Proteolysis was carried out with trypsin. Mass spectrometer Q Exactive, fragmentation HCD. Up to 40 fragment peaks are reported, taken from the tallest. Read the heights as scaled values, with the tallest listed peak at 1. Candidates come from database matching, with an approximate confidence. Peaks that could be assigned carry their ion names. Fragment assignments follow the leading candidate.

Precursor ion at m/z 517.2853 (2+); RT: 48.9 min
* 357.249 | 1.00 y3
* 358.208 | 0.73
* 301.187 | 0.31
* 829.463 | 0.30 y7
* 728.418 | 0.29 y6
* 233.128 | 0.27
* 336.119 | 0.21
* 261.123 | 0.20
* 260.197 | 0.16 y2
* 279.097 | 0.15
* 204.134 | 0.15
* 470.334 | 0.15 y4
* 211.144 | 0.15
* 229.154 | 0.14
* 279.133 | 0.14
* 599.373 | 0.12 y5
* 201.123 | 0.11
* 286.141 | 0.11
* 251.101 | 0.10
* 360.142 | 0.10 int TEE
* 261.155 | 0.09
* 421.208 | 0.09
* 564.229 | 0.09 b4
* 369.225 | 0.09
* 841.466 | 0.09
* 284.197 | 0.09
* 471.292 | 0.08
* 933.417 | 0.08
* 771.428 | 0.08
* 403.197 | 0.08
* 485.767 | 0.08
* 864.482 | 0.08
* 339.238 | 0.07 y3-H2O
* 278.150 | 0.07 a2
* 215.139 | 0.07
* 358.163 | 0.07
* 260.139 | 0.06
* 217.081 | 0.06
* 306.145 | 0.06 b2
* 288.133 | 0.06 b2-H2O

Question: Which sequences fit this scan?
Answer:
1) (cam)-FTEEIPLK (high, 90%)

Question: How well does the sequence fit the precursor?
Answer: Calc. m/z 517.2819, error +6.7 ppm.